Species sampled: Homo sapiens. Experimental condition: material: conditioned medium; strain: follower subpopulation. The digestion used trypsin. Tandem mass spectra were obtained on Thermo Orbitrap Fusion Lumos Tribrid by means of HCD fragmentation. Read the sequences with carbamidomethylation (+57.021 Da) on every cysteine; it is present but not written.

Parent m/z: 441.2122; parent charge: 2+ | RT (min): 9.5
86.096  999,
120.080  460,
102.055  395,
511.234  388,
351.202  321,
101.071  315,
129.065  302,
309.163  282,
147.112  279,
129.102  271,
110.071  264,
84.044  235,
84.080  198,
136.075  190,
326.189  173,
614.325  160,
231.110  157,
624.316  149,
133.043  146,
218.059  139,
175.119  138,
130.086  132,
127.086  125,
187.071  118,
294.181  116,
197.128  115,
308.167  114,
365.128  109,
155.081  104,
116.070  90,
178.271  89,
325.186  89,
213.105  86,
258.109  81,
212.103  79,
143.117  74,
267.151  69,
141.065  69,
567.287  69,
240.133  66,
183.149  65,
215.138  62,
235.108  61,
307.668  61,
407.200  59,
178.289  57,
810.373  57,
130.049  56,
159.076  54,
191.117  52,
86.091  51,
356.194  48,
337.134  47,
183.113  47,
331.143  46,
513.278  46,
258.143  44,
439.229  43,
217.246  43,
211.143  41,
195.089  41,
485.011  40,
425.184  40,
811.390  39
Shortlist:
1. AGEICGFK (confidence 0.99)
Monoisotopic mass: 880.4113 Da | Mass error: -1.6 ppm | Share of listed intensity explained: 59% | Source protein: Isoform 2 of Calsyntenin-1 (CLSTN1, O94985-2) | Residues: 71-78 | Observed mass: 880.410 Da | Cleavage: one end was not made by the enzyme
Ions assigned: 86.096 [imm(L/I)] | 120.080 [imm(F)] | 102.055 [imm(E)] | 511.234 [y_4] | 351.202 [y_3] | 101.071 [a_2] | 129.065 [b_2] | 147.112 [y_1] | 129.102 [y_1-H2O] | 84.044 [imm(E-H2O)] | 84.080 [imm(K-NH3)] | 624.316 [y_5] | 133.043 [imm(C(cam))] | 218.059 [CG internal] | 130.086 [y_1-NH3] | 187.071 [GE internal] | 294.181 [y_2] | 365.128 [CGF internal] | 258.109 [b_3] | 810.373 [y_7] | 159.076 [GE-CO internal] | 331.143 [ICG internal]